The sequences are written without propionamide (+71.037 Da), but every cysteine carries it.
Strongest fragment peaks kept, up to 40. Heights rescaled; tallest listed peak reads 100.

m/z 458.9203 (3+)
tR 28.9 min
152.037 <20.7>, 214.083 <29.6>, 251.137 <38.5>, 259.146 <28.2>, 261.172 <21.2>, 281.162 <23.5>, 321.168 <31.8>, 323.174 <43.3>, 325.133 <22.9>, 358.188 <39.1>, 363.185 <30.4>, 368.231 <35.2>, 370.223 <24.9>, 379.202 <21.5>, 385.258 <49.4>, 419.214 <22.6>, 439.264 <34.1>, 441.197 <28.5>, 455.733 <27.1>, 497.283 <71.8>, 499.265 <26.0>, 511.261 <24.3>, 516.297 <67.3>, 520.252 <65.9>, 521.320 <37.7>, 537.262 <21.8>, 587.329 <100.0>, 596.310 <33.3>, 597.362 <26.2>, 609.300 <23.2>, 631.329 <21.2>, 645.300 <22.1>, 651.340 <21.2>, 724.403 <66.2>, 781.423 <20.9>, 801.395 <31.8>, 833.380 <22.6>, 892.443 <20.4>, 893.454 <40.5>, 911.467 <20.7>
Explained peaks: 368.231: y3-NH3; 385.258: y3; 455.733: y8 2+; 499.265: y4-NH3; 516.297: y4; 587.329: y5; 631.329: y11 2+; 651.340: b6; 724.403: y6; 781.423: y7; 892.443: y8-H2O
ID: LHTLEGHAMPIR
P(correct): 99%
Calculated mass: 1373.7238 Da
Mass error: +11.1 ppm
Explained intensity: 34%
Bond coverage: 7 of 11
Protein: Superkiller complex protein 8 (SKIC8, Q9GZS3)
Organism: Homo sapiens
Termini: one end was not made by the enzyme
Stretches of unproven order: H2-L4, P10-R12

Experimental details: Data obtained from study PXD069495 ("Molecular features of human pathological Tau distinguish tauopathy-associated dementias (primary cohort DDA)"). The sample was taken from Homo sapiens. Experimental condition: material: cerebral cortex; clinical group: Alzheimer disease; extract: sarkosyl-insoluble fraction. The protein sample was treated with trypsin for digestion. What were the spectra measured on? timsTOF Pro.